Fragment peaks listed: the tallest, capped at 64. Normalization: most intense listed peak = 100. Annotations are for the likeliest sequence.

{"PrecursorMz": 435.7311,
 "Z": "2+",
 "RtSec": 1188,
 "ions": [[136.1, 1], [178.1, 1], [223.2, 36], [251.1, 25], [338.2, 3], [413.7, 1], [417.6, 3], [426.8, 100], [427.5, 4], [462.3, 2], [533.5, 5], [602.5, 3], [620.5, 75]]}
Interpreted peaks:
136.1,imm Y
223.2,a2
251.1,b2
338.2,b3
426.8,precursor-H2O^2
427.5,precursor-NH3^2
462.3,y4
533.5,y5
602.5,y6-H2O
620.5,y6
First choice: SYSATTLK [0.90]
Calculated monoisotopic mass: 869.4494 Da
Precursor mass error: -2.1 ppm
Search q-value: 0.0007
Stretches of unproven order: S1-Y2, T5-K8

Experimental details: The sample comes from Bacteroides thetaiotaomicron. Experimental condition: strain: 3731. Protein cleavage by trypsin. Acquisition: CID on LTQ Orbitrap Classic. Low-resolution MS/MS; allow 0.5 m/z on fragment masses.